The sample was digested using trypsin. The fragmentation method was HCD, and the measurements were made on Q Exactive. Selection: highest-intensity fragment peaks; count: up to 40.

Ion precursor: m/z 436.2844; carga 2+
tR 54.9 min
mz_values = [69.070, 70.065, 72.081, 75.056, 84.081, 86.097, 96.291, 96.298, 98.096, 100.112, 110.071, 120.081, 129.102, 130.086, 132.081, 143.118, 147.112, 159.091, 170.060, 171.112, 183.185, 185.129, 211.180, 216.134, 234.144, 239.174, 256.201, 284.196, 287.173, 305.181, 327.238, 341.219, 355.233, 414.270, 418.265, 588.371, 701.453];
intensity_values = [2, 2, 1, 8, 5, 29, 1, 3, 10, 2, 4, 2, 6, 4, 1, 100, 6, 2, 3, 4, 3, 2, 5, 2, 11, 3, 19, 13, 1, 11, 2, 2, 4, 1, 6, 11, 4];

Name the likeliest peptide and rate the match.
(cam)-ILGILASK
Assignment confidence: probable

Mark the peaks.
immonium K-NH3: 84.081
immonium L/I: 86.097
y1-H2O: 129.102
y1-NH3: 130.086
a1: 143.118
y1: 147.112
b1: 171.112
int LA: 185.129
y2-H2O: 216.134
y2: 234.144
a2: 256.201
b2: 284.196
y3-H2O: 287.173
y3: 305.181
b3: 341.219
int GILA: 355.233
y4: 418.265
y6: 588.371
y7: 701.453